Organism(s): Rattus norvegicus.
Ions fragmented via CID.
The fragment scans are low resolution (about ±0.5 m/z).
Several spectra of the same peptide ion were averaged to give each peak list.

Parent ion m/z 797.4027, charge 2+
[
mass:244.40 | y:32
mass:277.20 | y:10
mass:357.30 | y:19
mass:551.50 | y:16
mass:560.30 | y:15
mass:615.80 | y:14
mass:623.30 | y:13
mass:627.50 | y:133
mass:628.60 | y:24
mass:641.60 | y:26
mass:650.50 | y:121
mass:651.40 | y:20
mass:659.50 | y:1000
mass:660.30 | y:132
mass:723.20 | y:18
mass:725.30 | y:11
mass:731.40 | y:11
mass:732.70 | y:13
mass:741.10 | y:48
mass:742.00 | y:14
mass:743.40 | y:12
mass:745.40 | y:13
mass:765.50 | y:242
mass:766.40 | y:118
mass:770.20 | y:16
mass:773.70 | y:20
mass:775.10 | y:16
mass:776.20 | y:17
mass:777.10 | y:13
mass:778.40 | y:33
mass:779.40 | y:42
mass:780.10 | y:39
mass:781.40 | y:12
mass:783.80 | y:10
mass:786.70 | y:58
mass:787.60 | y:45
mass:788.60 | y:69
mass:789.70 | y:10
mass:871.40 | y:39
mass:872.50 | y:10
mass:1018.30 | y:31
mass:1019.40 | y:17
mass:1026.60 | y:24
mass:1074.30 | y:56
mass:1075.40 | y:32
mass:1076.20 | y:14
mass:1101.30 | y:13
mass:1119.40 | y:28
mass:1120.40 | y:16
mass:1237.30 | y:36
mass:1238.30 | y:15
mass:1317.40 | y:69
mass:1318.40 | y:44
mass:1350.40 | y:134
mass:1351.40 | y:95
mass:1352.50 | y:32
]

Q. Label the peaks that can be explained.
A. 650.50 y11-H2O 2+ or y11-NH3 2+ | 659.50 y11 2+ | 871.40 y7 | 872.50 y7 13C | 1018.30 y8 | 1019.40 y8 13C | 1119.40 y9 | 1120.40 y9 13C | 1237.30 b10 | 1238.30 b10 13C | 1317.40 y11 | 1318.40 y11 13C | 1350.40 b11 | 1351.40 b11 13C

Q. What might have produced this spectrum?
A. IYPTTFTM(ox)EHIPK
Assignment confidence: 0.99

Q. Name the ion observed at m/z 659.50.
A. m/z: 659.50 | Ion: y11 2+ | Description: the last 11 residues (PTTFTMEHIPK), charge 2+